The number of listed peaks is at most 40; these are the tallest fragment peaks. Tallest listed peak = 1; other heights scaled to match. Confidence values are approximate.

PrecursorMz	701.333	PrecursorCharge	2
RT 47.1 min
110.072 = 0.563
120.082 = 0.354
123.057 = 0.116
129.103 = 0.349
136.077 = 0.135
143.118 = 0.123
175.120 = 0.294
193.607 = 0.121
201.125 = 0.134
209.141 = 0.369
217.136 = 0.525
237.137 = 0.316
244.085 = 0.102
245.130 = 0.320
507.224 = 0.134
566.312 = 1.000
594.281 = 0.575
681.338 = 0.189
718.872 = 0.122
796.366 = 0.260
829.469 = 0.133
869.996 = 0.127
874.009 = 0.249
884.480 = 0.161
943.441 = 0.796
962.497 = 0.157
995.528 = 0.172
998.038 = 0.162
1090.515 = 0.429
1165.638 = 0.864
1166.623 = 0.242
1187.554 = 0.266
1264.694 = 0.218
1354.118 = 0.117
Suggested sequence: VDPFFDDPFFR
Confidence in the match: 0.99
Could also be: n/a
Modified residues: none
Molecular formula: C69H88N14O18
Monoisotopic mass: 1400.6401 Da
Matched intensity: 50%
Measured neutral mass: 1400.651 Da
Stretches of unproven order: V1-D2, P8-F10
Annotated peaks: immonium F at 120.082, y1 at 175.120, int PF-CO at 217.136, int PF at 245.130, int DPFF at 507.224, y4 at 566.312, y9(2+) at 594.281, y5 at 681.338, y6 at 796.366, y7 at 943.441, y8 at 1090.515, y9 at 1187.554

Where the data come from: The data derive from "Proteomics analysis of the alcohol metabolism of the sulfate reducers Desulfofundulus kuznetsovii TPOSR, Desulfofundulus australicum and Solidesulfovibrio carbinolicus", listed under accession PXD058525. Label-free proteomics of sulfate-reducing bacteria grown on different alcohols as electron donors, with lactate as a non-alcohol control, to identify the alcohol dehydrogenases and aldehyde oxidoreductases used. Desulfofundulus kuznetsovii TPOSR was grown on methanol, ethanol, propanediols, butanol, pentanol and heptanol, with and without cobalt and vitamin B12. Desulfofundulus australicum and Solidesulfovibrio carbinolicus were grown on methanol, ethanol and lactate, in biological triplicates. Sample conditions: material: cells; genotype: wild type; treatment: electron donor: methanol; dose: 20 mM; medium: sulfate basal medium with cobalt and vitamin B12; time: mid-exponential phase. Cleaved with trypsin. Instrument: Orbitrap Exploris 480; fragmentation: HCD.